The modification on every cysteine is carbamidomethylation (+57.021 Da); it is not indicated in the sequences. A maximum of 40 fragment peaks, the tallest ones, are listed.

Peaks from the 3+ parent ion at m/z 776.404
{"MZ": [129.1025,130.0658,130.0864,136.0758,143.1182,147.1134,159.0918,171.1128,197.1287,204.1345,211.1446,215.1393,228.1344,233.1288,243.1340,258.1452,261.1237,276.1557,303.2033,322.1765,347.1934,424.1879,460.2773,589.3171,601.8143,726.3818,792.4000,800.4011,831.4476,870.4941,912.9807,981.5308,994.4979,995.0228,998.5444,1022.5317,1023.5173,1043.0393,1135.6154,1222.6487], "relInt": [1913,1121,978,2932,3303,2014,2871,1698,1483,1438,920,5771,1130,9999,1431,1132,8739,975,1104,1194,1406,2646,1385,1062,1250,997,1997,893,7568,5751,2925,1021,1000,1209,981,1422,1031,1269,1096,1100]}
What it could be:
1) ELPYYPLTQSHQPAIELAEK, probability 99%
Chemical formula: C107H163N25O33; Theoretical neutral mass: 2326.1845 Da; Bonds covered: 13 of 19; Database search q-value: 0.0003; Source protein: Aspartate aminotransferase family protein (PV946_11830, A0AAP4DJD5); Location: 81-100; Taxon: Bacillus amyloliquefaciens; Observed mass: 2326.190 Da; Order taken from the database: E1-L2, P3-Y4, P6-L7, T8-Q9, P13-I15
What each peak is:
mz,ion
233.13,internal-PY-CO
261.12,internal-PY
831.45,y15 2+
215.14,a2
870.49,y8
136.08,Imm-Y
912.98,y16 2+
424.19,internal-PYY
147.11,y1
129.10,y1-H2O
243.13,b2
347.19,y3
460.28,y4
1043.04,y18 2+
322.18,b3-H2O
258.15,y2-H2O
130.07,y2-NH3 2+
1222.65,y11
1135.62,y10
589.32,y5
981.53,y9-NH3
726.38,y13 2+
998.54,y9
130.09,y1-NH3
276.16,y2
211.14,internal-LP

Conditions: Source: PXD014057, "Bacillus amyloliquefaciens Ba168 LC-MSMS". Organism(s): Bacillus amyloliquefaciens. Sample details: strain: Ba168 (CGMCC 6462); material: culture supernatant proteins; medium: inorganic nitrogen medium (glucose, ammonium sulfate); time: 72 h; extract: ammonium sulfate precipitate, tryptic digest. Cleaved with trypsin. Spectrometer: Q Exactive.